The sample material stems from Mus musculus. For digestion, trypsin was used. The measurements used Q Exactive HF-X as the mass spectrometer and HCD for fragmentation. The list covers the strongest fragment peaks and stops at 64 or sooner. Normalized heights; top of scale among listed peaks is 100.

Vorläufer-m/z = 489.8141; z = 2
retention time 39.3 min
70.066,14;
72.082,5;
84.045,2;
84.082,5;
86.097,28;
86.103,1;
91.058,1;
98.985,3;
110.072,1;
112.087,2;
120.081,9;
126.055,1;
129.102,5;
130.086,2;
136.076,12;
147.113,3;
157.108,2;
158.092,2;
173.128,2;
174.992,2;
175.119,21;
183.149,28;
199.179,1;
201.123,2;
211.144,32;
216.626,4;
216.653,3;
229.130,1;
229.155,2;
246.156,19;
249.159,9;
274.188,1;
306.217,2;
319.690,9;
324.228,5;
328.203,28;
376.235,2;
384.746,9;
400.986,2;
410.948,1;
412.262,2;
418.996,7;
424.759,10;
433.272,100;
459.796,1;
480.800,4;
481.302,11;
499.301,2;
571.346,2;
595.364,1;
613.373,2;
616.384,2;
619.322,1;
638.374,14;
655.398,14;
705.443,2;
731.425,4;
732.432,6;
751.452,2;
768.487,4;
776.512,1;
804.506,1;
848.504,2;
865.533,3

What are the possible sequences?
IPLPQRVR (confidence 0.95)

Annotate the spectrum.
70.066 Imm-P
72.082 Imm-V
84.045 Imm-Q-NH3
86.097 Imm-L/I
112.087 Imm-R-NH3
157.108 y1-H2O
158.092 y1-NH3
175.119 y1
183.149 a2
211.144 b2
274.188 y2
306.217 b3-H2O
319.690 y5-NH3++
324.228 b3
328.203 y5++
376.235 y6-NH3++
384.746 y6++
424.759 y7-NH3++
433.272 y7++
481.302 prec-NH3++
638.374 y5-NH3
655.398 y5
705.443 b6
751.452 y6-NH3
768.487 y6
776.512 a7
804.506 b7
848.504 y7-NH3
865.533 y7

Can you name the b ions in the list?
b2, b3, b6 and b7.

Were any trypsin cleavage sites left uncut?
1 altogether: after R6.

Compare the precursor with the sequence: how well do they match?
Theoretical m/z 489.8140; mass error +0.2 ppm.